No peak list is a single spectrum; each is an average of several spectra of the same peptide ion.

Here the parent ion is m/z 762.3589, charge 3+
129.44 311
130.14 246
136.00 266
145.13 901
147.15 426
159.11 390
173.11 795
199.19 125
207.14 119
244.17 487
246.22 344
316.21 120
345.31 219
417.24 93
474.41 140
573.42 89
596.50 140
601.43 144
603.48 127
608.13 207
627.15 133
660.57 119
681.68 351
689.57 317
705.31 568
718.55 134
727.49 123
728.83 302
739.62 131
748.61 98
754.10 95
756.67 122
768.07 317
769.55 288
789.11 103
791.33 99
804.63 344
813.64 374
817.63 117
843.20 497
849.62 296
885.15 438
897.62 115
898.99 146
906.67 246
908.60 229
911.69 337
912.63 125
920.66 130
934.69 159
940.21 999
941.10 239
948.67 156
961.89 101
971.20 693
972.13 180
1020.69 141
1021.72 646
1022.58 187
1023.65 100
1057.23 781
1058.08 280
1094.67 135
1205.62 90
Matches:
1. TAAYGHFGRDDADFTWEVVK, 99%
Elemental formula: C104H145N27O32; Monoisotopic mass: 2284.0549 Da; Matched intensity: 71%; Bonds covered: 14 of 19
Assigned peaks: 940.21 y16++ | 145.13 a2+ | 173.11 b2+ | 1057.23 y18++ | 971.20 b17++ | 1021.72 y17++ | 705.31 y18+++ | 843.20 y14++ | 244.17 b3+ | 147.15 y1+ | 159.11 imm(W) | 813.64 b15++ | 681.68 y17+++ | 246.22 y2+ | 911.69 y15++ | 689.57 b13++ | 728.83 y19+++ | 769.55 y13++ | 136.00 imm(Y) | 130.14 y1-NH3+ | 906.67 b16++ | 908.60 y7+ | 345.31 y3+ | 608.13 y15+++ | 601.43 b6+ | 1020.69 b18++ | 474.41 y4+ | 596.50 b11++ or y10-H2O++ | 1094.67 y9+ | 627.15 y16+++ | 756.67 prec-H2O+++ | 660.57 y5+ | 897.62 b16-H2O++ | 754.10 b14-H2O++

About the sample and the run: Taxon: Zea mays. Fragmentation mode: HCD. Fragments were measured at unit resolution, so match them within 0.5 m/z.